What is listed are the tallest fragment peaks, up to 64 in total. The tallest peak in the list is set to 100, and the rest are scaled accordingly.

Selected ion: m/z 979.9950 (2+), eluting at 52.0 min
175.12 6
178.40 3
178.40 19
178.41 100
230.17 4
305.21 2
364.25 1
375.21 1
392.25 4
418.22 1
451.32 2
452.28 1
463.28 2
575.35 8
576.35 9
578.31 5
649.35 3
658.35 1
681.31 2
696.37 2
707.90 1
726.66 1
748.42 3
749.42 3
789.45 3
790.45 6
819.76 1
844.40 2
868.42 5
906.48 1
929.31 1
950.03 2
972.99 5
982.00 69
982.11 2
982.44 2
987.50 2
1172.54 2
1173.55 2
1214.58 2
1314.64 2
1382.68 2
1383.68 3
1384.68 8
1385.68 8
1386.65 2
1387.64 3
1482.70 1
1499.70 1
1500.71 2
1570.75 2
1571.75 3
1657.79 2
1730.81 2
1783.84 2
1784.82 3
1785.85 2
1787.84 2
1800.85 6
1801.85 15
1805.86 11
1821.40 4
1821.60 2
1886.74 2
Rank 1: (+304.21)-SADAVC(+57.02)FDVDSTVIR (90%)
PTMs: a TMTpro tag on the N-terminus and carbamidomethylation on C6 | Calculated monoisotopic mass: 1957.9740 Da | Precursor mass error: +0.7 ppm | Matched intensity: 10% | Bonds covered: 8 of 14 | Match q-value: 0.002 | Organism: Homo sapiens | Specificity: one end was not made by the enzyme | Order not shown by the fragments: C6-D8, V9-D10, S11-I14
Matched peaks: 175.12 = y1 | 305.21 = cleaved tag | 364.25 = a1 | 392.25 = b1 | 463.28 = b2 | 575.35 = y5 | 578.31 = b3 | 649.35 = b4 | 748.42 = b5 | 789.45 = y7

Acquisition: Material from Homo sapiens was analysed. The digest was prepared with trypsin. Instrument used: Orbitrap Fusion Lumos. Fragmentation used: HCD.